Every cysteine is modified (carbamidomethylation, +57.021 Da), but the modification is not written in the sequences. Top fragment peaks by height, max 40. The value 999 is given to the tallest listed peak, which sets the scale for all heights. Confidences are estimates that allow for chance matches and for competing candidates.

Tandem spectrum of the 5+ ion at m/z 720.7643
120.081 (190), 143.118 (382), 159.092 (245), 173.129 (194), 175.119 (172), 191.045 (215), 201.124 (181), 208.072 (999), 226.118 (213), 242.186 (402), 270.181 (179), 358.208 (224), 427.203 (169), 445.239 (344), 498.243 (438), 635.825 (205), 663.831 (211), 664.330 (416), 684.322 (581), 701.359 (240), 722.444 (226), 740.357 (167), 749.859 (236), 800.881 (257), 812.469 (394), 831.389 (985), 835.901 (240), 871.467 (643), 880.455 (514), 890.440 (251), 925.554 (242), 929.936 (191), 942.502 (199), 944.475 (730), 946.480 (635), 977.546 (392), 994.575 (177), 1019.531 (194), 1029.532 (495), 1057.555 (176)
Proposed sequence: VTVE[Dehydrated]HPDKLEEKFPQVAATGDGPDIIFWAHDR
Confidence: 0.10
Not ruled out: VTVEHPDKLE[Dehydrated]EKFPQVAATGDGPDIIFWAHDR, 0.10; VTVEHPDKLEE[Dehydrated]KFPQVAATGDGPDIIFWAHDR, 0.10; VTVEHPD[Dehydrated]KLEEKFPQVAATGDGPDIIFWAHDR, 0.10
Neutral mass: 3598.785 Da
Annotation for the leading candidate: 120.081 imm. F, 159.092 imm. W, 173.129 a2, 175.119 y1, 201.124 b2, 226.118 internal PQ, 242.186 internal KL, 427.203 y3, 498.243 y4, 663.831 y11^2+, 684.322 y5, 749.859 y13^2+, 831.389 y6, 835.901 y15^2+, 880.455 b15^2+, 944.475 y7, 1057.555 y8

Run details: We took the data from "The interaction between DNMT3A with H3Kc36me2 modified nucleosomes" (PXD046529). Taxonomy: Homo sapiens. DNMT3A1(1-427):H3Kc36me2 nucleosome complex cross-linked with EDC/sulfo-NHS, high-MW SDS-PAGE bands excised, trypsin digested, StageTip desalted; EASY-Spray 50 cm C18 nanoLC, Orbitrap Fusion Lumos, DDA, HCD, high/high acquisition. Sample details: material: recombinant DNMT3A1 (1-427) in complex with H3Kc36me2 nucleosomes; treatment: EDC/sulfo-NHS cross-linking; extract: gel bands above DNMT3A1 1-427, tryptic digest. The digesting enzyme was trypsin. Instrument = Orbitrap Fusion Lumos.